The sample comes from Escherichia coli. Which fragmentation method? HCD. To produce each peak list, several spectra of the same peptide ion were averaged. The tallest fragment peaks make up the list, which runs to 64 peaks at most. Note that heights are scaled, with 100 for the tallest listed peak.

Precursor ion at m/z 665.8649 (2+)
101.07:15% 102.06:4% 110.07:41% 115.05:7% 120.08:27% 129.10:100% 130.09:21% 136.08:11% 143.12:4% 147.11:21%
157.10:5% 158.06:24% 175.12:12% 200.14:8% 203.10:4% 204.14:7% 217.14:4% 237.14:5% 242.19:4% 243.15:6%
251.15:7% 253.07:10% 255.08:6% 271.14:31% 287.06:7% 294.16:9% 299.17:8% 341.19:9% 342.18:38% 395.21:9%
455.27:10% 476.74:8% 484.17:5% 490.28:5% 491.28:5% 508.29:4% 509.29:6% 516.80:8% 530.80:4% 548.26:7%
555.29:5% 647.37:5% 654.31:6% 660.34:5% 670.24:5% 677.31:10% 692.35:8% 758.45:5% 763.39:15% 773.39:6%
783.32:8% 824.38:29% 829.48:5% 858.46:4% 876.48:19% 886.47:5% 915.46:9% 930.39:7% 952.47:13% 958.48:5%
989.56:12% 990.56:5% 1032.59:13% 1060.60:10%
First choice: (carb)-NIAIIAHVDHGK 99%
Modifications: carbamylation on the N-terminus; Molecular formula: C58H95N19O17; Theoretical neutral mass: 1329.7153 Da; Explained intensity: 52%; Bond coverage: 10 of 11; Protein: Large ribosomal subunit assembly factor BipA (bipA, P0DTT0); Position in protein: 7-18; Organism: Escherichia coli
Identified fragments:
| m/z | ion |
|---|---|
| 147.11 | y1 |
| 204.14 | y2 |
| 341.19 | y3 |
| 555.29 | y5 |
| 692.35 | y6 |
| 763.39 | y7 |
| 876.48 | y8 |
| 989.56 | y9 |
| 1060.60 | y10 |
| 530.80 | y10++ |
| 158.06 | b1 |
| 271.14 | b2 |
| 342.18 | b3 |
| 455.27 | b4 |
| 129.10 | y1-H2O |
| 130.09 | y1-NH3 |
| 243.15 | a2 |
| 110.07 | immonium H |
| 990.56 | y9 iso1 |